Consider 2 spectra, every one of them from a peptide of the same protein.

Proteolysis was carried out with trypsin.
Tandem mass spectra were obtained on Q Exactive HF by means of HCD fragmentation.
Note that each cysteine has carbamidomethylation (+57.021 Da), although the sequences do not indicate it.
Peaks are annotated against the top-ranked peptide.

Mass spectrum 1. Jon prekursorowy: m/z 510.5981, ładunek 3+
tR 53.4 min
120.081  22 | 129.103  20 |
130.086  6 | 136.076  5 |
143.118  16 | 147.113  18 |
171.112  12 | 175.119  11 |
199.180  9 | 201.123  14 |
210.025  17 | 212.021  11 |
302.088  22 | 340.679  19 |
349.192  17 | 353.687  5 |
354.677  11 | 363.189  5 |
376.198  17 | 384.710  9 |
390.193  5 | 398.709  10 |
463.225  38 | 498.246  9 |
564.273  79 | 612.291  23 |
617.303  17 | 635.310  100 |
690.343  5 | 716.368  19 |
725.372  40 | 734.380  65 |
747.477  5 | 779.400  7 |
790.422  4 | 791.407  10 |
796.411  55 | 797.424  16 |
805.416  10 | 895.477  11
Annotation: 175.119: y1 +R, 376.198: y3 +NS, 463.225: y4 +S, 564.273: y5 +T, 635.310: y6 +A, 734.380: y7 +V, 805.416: y8 +A, 498.246: b5, 612.291: b6 +N, 725.372: b7 +L, 363.189: b7^2, 796.411: b8 +A, 398.709: b8^2, 895.477: b9 +V, 617.303: y6-H2O, 716.368: y7-H2O, 354.677: b7-NH3^2, 390.193: b8-NH3^2, 143.118: int AV-CO, 171.112: int AV, 120.081: immonium F
Possible peptides:
1. FGHGVNLAVATSNSR	0.99

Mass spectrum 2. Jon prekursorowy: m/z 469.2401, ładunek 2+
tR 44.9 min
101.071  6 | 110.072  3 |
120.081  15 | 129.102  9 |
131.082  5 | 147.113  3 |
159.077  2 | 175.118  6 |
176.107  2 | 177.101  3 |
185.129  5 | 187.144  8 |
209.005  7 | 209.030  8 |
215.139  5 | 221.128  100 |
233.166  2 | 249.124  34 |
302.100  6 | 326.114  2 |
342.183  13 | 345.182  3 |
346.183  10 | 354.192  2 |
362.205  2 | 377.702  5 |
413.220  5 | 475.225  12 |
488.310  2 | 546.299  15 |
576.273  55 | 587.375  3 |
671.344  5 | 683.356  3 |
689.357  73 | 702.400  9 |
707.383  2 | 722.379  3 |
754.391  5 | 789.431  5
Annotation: 175.118: y1 +R, 346.183: y3 +NG, 475.225: y4 +E, 576.273: y5 +T, 689.357: y6 +L, 345.182: y6^2, 249.124: b2 +TF, 362.205: b3 +L, 671.344: y6-H2O, 221.128: a2, 187.144: int LT-CO, 215.139: int LT, 120.081: immonium F
Possible peptides:
1. TFLTENGR	0.99

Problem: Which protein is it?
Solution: ABC transporter substrate-binding protein (BSQ49_11385, A0A3S6QRP2, Liquorilactobacillus hordei).

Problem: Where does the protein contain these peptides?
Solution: FGHGVNLAVATSNSR (56-70), TFLTENGR (281-288).

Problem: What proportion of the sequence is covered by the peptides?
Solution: The protein has 313 residues and they cover 23 of them (7%).